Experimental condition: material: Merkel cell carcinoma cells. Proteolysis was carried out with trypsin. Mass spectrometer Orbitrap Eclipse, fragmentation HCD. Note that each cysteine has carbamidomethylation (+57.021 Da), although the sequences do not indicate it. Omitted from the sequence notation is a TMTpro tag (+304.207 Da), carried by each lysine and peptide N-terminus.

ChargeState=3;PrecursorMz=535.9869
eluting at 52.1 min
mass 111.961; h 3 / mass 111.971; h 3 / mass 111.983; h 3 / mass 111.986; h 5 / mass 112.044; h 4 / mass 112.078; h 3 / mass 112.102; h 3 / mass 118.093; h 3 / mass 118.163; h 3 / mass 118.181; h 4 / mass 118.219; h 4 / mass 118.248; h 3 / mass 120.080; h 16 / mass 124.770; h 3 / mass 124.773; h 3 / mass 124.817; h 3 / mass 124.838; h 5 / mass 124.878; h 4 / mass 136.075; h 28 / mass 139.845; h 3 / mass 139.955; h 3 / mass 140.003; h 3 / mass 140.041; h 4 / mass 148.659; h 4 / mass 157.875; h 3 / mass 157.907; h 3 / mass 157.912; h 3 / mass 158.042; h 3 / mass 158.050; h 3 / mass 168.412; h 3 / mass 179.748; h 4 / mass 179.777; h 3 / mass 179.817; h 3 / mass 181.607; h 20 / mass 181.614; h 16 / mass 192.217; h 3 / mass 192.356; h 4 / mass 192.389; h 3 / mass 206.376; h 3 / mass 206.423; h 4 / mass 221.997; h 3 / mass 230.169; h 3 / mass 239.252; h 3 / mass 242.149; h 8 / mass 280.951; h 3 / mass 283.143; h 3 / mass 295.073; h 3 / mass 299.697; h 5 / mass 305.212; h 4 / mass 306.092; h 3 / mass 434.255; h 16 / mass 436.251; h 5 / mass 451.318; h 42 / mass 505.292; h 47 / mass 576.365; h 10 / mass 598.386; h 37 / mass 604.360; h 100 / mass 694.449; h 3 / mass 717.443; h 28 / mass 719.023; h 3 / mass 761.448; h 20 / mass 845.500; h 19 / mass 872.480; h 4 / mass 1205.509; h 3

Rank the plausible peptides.
EAVLQYFK
Certainty: 0.99

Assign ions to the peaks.
- y1, 451.32
- y2, 598.39
- y2++, 299.70
- y3, 761.45
- b1, 434.26
- b2, 505.29
- b3, 604.36
- b4, 717.44
- b5, 845.50
- y4-NH3, 872.48
- a3, 576.37
- LQ internal, 242.15
- immonium F, 120.08
- immonium Y, 136.08
- intact tag, 305.21

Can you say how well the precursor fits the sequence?
The m/z calculates to 535.9881, so the error is -2.1 ppm.

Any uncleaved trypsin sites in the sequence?
Missed cleavages: none.

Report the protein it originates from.
Tripartite motif-containing protein 59 (TRIM59, Q8IWR1), residues 183 to 190; number of other genes with the same peptide: 1.